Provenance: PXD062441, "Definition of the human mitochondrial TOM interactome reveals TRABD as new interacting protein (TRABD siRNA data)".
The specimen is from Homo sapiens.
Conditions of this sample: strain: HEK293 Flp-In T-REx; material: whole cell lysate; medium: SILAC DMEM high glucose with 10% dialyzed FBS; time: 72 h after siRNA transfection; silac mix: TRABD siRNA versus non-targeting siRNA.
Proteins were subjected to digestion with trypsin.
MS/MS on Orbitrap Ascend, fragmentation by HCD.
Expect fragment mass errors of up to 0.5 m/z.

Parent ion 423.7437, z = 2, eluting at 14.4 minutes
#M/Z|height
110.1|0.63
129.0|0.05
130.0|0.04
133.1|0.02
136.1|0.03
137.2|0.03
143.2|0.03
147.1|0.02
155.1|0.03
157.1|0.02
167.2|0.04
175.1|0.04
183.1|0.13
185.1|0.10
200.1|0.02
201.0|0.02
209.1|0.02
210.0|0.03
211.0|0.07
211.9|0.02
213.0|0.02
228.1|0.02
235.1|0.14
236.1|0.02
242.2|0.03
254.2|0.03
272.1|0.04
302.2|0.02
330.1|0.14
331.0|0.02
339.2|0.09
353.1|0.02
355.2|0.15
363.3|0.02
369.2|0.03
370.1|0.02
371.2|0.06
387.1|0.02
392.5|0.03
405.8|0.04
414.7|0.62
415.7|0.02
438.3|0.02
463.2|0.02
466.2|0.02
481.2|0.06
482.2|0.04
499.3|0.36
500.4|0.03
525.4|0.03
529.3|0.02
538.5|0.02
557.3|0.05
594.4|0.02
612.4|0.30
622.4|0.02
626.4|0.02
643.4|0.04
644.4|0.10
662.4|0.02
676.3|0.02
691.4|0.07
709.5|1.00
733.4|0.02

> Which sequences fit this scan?
HPIQVSR[+10.0083] (confidence 99%)

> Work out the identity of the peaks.
y1-H2O (167.2); y1 (185.1); b2 (235.1); y2-H2O (254.2); y2 (272.1); b3-H2O (330.1); y6++ (355.2); y3 (371.2); precursor-H2O++ (414.7); y4-H2O (481.2); y4 (499.3); y4 iso1 (500.4); b5-H2O (557.3); y5 (612.4); b6-H2O (644.4); b6 (662.4); y6-H2O (691.4); y6 (709.5)

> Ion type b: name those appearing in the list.
b2 and b6.

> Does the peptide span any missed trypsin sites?
No missed sites.

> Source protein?
ATPase family AAA domain-containing protein 3A (ATAD3A, Q9NVI7), residues 299 to 305; the same sequence is also encoded elsewhere (other genes: 1).